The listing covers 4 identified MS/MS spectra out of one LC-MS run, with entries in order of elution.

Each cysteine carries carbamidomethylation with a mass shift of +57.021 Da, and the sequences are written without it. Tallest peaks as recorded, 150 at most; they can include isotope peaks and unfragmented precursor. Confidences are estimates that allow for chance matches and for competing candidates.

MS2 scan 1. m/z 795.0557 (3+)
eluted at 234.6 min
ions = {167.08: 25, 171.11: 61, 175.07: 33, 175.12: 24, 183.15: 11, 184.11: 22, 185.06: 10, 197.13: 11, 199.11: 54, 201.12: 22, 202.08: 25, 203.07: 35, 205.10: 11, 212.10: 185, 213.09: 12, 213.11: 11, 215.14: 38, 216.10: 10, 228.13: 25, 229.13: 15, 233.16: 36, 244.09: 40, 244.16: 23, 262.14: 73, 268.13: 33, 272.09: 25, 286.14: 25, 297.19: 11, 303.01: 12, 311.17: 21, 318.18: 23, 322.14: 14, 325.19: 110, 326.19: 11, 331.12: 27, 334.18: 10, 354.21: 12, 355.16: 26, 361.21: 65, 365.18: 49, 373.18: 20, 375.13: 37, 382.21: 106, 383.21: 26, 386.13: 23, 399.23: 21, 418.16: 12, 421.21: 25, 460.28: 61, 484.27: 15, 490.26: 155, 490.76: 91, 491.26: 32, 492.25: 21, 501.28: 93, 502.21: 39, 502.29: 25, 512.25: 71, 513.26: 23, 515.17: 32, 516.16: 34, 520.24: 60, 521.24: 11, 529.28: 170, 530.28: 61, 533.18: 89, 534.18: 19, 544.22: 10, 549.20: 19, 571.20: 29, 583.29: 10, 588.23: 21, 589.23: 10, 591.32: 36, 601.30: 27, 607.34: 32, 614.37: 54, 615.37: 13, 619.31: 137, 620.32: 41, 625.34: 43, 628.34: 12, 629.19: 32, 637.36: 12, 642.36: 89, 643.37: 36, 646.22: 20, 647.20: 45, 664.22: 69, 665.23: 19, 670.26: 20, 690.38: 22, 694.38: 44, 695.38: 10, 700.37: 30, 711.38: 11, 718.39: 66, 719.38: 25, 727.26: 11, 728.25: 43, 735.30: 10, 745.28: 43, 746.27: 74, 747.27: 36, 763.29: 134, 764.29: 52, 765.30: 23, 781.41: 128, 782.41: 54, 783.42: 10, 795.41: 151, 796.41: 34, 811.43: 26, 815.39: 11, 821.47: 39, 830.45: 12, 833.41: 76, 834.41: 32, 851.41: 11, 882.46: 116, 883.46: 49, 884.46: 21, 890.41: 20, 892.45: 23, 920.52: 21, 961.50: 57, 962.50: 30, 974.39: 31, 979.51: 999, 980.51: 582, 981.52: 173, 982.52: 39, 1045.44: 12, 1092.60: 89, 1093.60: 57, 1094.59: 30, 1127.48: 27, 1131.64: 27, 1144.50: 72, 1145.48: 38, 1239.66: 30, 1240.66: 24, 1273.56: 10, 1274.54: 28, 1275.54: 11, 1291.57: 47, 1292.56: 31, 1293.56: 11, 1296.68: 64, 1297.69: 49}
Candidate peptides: {"DSSNEMVPNLGFIPTSSFVVDK": "confident"}
Calculated monoisotopic mass: 2382.1413 Da
Organism: Homo sapiens
Marked peaks: y2 = 262.14, y3 = 361.21, y4 = 460.28, y5 = 607.34, y6 = 694.38, y7 = 781.41, y8 = 882.46, y9 = 979.51, y9^2+ = 490.26, y10 = 1092.60, y11 = 1239.66, y12 = 1296.68, b2 = 203.07, b5 = 533.18, b6 = 664.22, b7 = 763.29, b9 = 974.39, b11 = 1144.50, b12 = 1291.57, y7-18^2+ = 382.21, y9-18 = 961.50, b2-18 = 185.06, b3-18 = 272.09, b4-18 = 386.13, b5-18 = 515.17, b5-17 = 516.16, b6-18 = 646.22, b6-17 = 647.20, b7-18 = 745.28, b7-17 = 746.27, b11-17 = 1127.48, b12-18 = 1273.56, b12-17 = 1274.54, a2 = 175.07, a7 = 735.30, internal LG = 171.11, internal PN-28 = 184.11, internal VP = 197.13, internal PT = 199.11, internal SN = 202.08, internal GF = 205.10, internal PN = 212.10, internal NE-28 = 216.10, internal NL = 228.13, internal NE = 244.09, internal PTS-18 = 268.13, internal PTS = 286.14, internal VPN = 311.17, internal LGF = 318.18, internal SSF = 322.14, internal PNL = 325.19, internal SNE = 331.12, internal SFV = 334.18, internal NEM = 375.13, internal SSNE = 418.16, internal SSFV = 421.21, internal PNLGF = 529.28, internal PTSSFV = 619.31, internal PNLGFI = 642.36, internal PN 13C = 213.11, internal PNL 13C = 326.19, y9^2+ 13C = 490.76, y9^2+ 13C2 = 491.26, internal PNLGF 13C = 530.28, b5 13C = 534.18, internal PTSSFV 13C = 620.32, b6 13C = 665.23, y6 13C = 695.38, b7-17 13C = 747.27, b7 13C = 764.29, b7 13C2 = 765.30, y7 13C = 782.41, y7 13C2 = 783.42, y8 13C = 883.46, y8 13C2 = 884.46, y9-18 13C = 962.50, y9 13C = 980.51, y9 13C2 = 981.52, y9 13C3 = 982.52, y10 13C = 1093.60, y11 13C = 1240.66, b12-17 13C = 1275.54, b12 13C = 1292.56, b12 13C2 = 1293.56, y12 13C = 1297.69

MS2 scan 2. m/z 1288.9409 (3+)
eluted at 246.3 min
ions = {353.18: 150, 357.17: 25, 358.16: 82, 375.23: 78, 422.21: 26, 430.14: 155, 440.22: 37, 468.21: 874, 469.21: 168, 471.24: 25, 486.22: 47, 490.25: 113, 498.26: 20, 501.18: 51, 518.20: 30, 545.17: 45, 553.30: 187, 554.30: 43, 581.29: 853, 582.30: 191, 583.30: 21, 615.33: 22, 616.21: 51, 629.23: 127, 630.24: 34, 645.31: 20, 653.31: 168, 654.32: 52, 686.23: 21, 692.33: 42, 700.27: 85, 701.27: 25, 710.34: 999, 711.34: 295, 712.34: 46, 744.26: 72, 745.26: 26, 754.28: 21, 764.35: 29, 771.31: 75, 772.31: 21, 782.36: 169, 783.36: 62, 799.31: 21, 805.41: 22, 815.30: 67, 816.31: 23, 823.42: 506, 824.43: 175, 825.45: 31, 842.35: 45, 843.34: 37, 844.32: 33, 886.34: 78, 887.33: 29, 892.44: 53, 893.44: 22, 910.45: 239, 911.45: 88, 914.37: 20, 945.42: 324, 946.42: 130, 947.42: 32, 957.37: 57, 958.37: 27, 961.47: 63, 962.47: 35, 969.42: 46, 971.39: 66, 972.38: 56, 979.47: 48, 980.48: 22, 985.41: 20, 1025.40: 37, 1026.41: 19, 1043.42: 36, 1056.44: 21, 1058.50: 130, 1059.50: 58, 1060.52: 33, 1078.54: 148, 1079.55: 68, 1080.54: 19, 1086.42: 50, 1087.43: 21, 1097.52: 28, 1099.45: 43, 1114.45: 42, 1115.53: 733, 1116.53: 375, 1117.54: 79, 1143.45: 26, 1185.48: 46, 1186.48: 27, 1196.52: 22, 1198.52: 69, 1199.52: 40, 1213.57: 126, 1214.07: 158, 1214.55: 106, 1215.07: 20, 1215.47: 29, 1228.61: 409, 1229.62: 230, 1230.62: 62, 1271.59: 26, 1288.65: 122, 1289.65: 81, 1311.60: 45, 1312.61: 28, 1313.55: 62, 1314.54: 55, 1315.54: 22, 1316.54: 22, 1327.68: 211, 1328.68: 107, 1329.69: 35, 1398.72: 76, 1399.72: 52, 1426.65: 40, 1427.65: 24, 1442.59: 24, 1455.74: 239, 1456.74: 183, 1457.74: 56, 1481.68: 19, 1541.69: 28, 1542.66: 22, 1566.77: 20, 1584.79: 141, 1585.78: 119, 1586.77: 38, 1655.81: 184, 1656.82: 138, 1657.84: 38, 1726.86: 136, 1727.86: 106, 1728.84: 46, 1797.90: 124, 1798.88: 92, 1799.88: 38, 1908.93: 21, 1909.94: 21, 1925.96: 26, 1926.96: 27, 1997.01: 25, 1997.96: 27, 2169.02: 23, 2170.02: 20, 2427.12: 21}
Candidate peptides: {"[Gln->pyro-Glu]-QIQDLELSSVEVDPCGDAQAAAEGAVLGLYEYDDLK": "confident"}
Calculated monoisotopic mass: 3863.7935 Da
Organism: Homo sapiens
Marked peaks: y3 = 375.23, y4 = 490.25, y5 = 653.31, y6 = 782.36, y7 = 945.42, y8 = 1058.50, y9 = 1115.53, y10 = 1228.61, y11 = 1327.68, y12 = 1398.72, y13 = 1455.74, y14 = 1584.79, y15 = 1655.81, y16 = 1726.86, y17 = 1797.90, y18 = 1925.96, y21 = 2169.02, y23^2+ = 1213.57, b3 = 353.18, b4 = 468.21, b5 = 581.29, b6 = 710.34, b7 = 823.42, b8 = 910.45, y6-18 = 764.35, y9-18 = 1097.52, y14-18 = 1566.77, y18-17 = 1908.93, y25-18^2+ = 1311.60, b6-18 = 692.33, b7-18 = 805.41, b8-18 = 892.44, b9-18 = 979.47, b10-18 = 1078.54, a4 = 440.22, a5 = 553.30, internal IQD = 357.17, internal DLE = 358.16, internal DPCG = 430.14, internal DLEL = 471.24, internal QDLE = 486.22, internal PCGDA = 501.18, internal PCGDAQ = 629.23, b4 13C = 469.21, a5 13C = 554.30, b5 13C = 582.30, b5 13C2 = 583.30, internal PCGDAQ 13C = 630.24, y5 13C = 654.32, b6 13C = 711.34, b6 13C2 = 712.34, y6 13C = 783.36, b7 13C = 824.43, b8-18 13C = 893.44, b8 13C = 911.45, y7 13C = 946.42, y7 13C2 = 947.42, b9-18 13C = 980.48, y8 13C = 1059.50, b10-18 13C = 1079.55, y9 13C = 1116.53, y9 13C2 = 1117.54, y23^2+ 13C = 1214.07, y10 13C = 1229.62, y10 13C2 = 1230.62, y11 13C = 1328.68, y11 13C2 = 1329.69, y12 13C = 1399.72, y13 13C = 1456.74, y13 13C2 = 1457.74, y14 13C = 1585.78, y14 13C2 = 1586.77, y15 13C = 1656.82, y16 13C = 1727.86, y18-17 13C = 1909.94, y18 13C = 1926.96, y21 13C = 2170.02

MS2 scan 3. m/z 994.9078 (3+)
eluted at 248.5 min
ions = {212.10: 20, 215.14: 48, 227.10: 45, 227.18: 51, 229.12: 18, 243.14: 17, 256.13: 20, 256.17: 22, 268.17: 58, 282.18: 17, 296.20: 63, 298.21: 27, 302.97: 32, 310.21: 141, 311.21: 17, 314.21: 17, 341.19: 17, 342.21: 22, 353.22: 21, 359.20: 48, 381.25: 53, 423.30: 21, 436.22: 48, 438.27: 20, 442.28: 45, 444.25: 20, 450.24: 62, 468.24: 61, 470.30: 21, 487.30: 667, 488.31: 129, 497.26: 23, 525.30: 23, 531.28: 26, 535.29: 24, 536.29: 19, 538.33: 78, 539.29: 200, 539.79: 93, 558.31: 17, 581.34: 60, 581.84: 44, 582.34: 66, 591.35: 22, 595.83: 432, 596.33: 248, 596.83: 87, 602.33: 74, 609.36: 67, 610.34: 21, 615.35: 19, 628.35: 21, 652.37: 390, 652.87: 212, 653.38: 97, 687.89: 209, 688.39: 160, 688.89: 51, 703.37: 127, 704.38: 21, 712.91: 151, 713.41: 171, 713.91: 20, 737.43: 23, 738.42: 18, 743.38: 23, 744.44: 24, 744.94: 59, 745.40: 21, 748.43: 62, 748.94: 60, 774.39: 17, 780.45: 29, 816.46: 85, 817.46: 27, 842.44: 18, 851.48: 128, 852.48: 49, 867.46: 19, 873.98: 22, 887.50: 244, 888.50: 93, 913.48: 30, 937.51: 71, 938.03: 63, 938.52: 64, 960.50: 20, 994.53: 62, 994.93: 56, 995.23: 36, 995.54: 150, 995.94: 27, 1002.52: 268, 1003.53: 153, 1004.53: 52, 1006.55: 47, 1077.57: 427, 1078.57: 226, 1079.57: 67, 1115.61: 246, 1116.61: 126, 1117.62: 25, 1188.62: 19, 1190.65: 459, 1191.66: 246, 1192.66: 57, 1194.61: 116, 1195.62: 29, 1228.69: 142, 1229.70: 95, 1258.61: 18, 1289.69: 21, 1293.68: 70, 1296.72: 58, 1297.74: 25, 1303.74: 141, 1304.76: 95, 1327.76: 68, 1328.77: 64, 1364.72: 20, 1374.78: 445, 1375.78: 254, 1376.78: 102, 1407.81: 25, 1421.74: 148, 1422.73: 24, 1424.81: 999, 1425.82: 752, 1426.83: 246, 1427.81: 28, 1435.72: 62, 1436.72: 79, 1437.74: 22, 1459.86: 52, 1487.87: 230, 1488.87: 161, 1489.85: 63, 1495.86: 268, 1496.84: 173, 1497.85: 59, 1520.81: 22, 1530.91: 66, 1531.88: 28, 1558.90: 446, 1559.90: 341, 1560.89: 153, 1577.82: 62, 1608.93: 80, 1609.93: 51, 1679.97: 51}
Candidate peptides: {"[Gln->pyro-Glu]-QIGSVIRNPEILAIAPVLLDALTDPSRK": "confident"}
Calculated monoisotopic mass: 2981.6914 Da
Organism: Homo sapiens
Marked peaks: y4 = 487.30, y5 = 602.33, y6 = 703.37, y7 = 816.46, y8 = 887.50, y8^2+ = 444.25, y9 = 1002.52, y10 = 1115.61, y10^2+ = 558.31, y11 = 1228.69, y12 = 1327.76, y13 = 1424.81, y13^2+ = 712.91, y14 = 1495.86, y14^2+ = 748.43, y15 = 1608.93, y16 = 1679.97, b5 = 468.24, b6 = 581.34, b7 = 737.43, b8 = 851.48, b10 = 1077.57, b10^2+ = 539.29, b11 = 1190.65, b11^2+ = 595.83, b12 = 1303.74, b12^2+ = 652.37, b13 = 1374.78, b13^2+ = 687.89, b14 = 1487.87, b14^2+ = 744.44, b15 = 1558.90, y13-17 = 1407.81, y27-17^2+ = 1427.81, b5-18 = 450.24, a14 = 1459.86, internal NP = 212.10, internal LT = 215.14, internal PE = 227.10, internal IL = 227.18, internal LD = 229.12, internal EI = 243.14, internal AIA = 256.17, internal APV = 268.17, internal IAP = 282.18, internal ILA = 298.21, internal PVL = 310.21, internal LLD = 342.21, internal AIAP = 353.22, internal IAPV = 381.25, internal PVLL = 423.30, internal PVLLD = 538.33, internal PVLLDA = 609.36, internal PVL 13C = 311.21, y4 13C = 488.31, b10^2+ 13C = 539.79, b11^2+ 13C = 596.33, b11^2+ 13C2 = 596.83, b12^2+ 13C = 652.87, b12^2+ 13C2 = 653.38, b13^2+ 13C = 688.39, b13^2+ 13C2 = 688.89, y6 13C = 704.38, y13^2+ 13C = 713.41, y13^2+ 13C2 = 713.91, y7 13C = 817.46, b8 13C = 852.48, y8 13C = 888.50, y9 13C = 1003.53, y9 13C2 = 1004.53, b10 13C = 1078.57, b10 13C2 = 1079.57, y10 13C = 1116.61, y10 13C2 = 1117.62, b11 13C = 1191.66, b11 13C2 = 1192.66, y11 13C = 1229.70, y12 13C = 1328.77, b13 13C = 1375.78, b13 13C2 = 1376.78, y13 13C = 1425.82, y13 13C2 = 1426.83, b14 13C = 1488.87, b15 13C = 1559.90, y15 13C = 1609.93

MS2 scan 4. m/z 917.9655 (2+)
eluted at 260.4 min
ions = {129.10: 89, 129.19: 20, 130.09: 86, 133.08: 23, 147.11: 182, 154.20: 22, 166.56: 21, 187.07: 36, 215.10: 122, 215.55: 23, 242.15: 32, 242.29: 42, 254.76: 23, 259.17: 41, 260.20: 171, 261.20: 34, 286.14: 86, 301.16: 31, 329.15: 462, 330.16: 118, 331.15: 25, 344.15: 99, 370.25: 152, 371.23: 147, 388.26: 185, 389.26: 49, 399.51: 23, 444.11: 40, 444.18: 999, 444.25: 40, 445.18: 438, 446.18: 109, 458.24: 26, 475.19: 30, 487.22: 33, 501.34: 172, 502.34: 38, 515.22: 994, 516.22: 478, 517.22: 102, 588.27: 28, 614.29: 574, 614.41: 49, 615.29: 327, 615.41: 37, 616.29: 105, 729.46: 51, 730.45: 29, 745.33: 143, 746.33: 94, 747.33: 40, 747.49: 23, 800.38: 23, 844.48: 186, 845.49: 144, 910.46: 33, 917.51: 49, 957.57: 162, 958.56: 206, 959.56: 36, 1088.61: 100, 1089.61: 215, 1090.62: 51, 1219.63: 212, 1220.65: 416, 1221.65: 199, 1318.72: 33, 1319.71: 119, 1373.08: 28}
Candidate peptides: {"MVVDAVMMLDDLLQLK via the M+1 peak": "probable"}
Calculated monoisotopic mass: 1832.9450 Da
Organism: Homo sapiens
Marked peaks: y1 = 147.11, y2 = 260.20, y3 = 388.26, y4 = 501.34, y6 = 729.46, y7 = 844.48, y8 = 957.57, y9 = 1088.61, y10 = 1219.63, y11 = 1318.72, y1-18 = 129.10, y1-17 = 130.09, y3-18 = 370.25, y3-17 = 371.23, internal VDA = 286.14, internal LDD = 344.15, internal MLDD = 475.19, y2 13C = 261.20, y3 13C = 389.26, y4 13C = 502.34, y7 13C = 845.49, y8 13C = 958.56, y8 13C2 = 959.56, y9 13C = 1089.61, y9 13C2 = 1090.62, y11 13C = 1319.71

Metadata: The sample derives from Homo sapiens. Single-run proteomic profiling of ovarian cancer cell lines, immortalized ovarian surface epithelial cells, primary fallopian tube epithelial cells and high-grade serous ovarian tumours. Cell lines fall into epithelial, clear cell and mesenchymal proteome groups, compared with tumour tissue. The digesting enzyme was trypsin. Which fragmentation method? HCD.